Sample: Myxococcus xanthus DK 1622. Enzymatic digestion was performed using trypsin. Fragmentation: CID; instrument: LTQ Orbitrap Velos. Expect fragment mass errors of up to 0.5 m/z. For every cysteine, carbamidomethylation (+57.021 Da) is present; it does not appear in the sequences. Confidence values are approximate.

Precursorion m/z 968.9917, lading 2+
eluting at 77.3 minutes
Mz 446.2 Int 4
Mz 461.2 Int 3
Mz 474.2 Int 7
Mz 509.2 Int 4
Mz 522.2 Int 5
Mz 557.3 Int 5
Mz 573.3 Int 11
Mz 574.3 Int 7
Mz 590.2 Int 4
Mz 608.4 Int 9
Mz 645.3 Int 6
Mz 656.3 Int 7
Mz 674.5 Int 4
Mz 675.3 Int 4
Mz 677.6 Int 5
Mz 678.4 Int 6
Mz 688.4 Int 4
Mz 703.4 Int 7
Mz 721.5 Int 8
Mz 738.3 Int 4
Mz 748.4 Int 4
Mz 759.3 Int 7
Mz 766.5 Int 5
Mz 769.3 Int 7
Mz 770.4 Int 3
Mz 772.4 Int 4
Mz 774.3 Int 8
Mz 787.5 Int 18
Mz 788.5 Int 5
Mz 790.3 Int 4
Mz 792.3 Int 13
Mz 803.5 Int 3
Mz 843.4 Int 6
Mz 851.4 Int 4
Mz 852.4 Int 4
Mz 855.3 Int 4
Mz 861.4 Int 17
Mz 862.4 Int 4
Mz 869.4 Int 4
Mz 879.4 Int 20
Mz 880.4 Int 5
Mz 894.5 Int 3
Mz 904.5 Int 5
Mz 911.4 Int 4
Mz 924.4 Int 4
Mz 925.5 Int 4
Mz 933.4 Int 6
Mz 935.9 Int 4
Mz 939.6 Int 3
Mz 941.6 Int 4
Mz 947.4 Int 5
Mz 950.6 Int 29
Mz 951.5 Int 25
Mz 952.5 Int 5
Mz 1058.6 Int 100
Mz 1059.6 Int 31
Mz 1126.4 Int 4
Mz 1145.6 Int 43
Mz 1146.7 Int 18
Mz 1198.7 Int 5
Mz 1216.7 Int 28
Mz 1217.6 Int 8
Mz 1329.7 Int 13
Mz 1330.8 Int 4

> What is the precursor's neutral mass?
The neutral mass is 1935.969 Da, from (m/z − 1.00728) × 2.

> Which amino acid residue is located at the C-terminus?
R, arginine.

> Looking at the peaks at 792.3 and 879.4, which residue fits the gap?
Between the peaks lies a gap of 87.1, matching serine (S), for which the residue mass is 87.0.

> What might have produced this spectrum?
ESYEVIASPGPEGVTFVR [near certain, 99%]

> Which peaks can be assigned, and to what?
  509.2 b4
  573.3 y11^2
  608.4 b5
  678.4 y6
  703.4 b6-H2O
  721.5 b6
  774.3 b7-H2O
  792.3 b7
  851.4 a8
  861.4 b8-H2O
  862.4 b8-H2O 13C
  879.4 b8
  880.4 b8 13C
  904.5 y8
  1058.6 y10
  1059.6 y10 13C
  1145.6 y11
  1146.7 y11 13C
  1198.7 y12-H2O
  1216.7 y12
  1217.6 y12 13C
  1329.7 y13
  1330.8 y13 13C

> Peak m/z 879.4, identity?
m/z 879.4 is labelled b8, which refers to the first 8 residues (ESYEVIAS), charge 1+.

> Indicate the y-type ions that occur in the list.
y6, y8, y10, y11, y12 and y13.